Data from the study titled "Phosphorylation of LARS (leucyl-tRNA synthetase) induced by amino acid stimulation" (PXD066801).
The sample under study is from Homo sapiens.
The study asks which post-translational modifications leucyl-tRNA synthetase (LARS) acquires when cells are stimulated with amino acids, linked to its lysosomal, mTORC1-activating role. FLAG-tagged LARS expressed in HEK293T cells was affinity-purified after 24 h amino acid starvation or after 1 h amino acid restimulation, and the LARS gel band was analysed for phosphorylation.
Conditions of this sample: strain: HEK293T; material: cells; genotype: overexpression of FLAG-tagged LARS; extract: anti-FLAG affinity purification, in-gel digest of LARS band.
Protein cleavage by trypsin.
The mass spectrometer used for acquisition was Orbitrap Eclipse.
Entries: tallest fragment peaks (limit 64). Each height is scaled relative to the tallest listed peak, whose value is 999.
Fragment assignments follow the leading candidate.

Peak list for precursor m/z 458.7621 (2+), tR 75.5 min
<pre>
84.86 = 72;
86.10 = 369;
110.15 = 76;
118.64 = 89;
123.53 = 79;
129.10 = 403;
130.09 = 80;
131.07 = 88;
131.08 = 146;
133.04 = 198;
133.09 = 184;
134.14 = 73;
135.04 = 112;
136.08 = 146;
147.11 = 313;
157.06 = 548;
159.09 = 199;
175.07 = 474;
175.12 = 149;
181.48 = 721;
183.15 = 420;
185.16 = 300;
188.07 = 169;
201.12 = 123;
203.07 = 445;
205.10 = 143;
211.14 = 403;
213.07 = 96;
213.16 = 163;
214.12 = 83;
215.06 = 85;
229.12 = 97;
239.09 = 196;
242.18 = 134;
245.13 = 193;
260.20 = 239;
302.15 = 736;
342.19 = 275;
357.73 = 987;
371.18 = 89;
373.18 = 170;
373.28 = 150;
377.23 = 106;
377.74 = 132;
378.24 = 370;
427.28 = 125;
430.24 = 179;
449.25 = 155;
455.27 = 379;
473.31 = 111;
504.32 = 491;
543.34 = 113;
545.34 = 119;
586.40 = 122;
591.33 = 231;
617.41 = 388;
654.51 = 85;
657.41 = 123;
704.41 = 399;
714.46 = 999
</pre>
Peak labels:
147.11	y1
260.20	y2
373.28	y3
504.32	y4
617.41	y5
714.46	y6
357.73	y6++
203.07	b2
129.10	y1-H2O
130.09	y1-NH3
175.07	a2
342.19	internal-PIM
455.27	internal-PIML
86.10	immonium L/I
Suggested sequence: SDPIMLLK
How sure: 99%
Chemical formula: C41H73N9O12S | Precursor error: -0.3 ppm | Explained intensity: 40% | Cleavages seen: 6 of 7 | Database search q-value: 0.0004 | From protein: Pyruvate dehydrogenase E1 component subunit alpha, somatic form, mitochondrial (PDHA1, P08559) | Residues: 314-321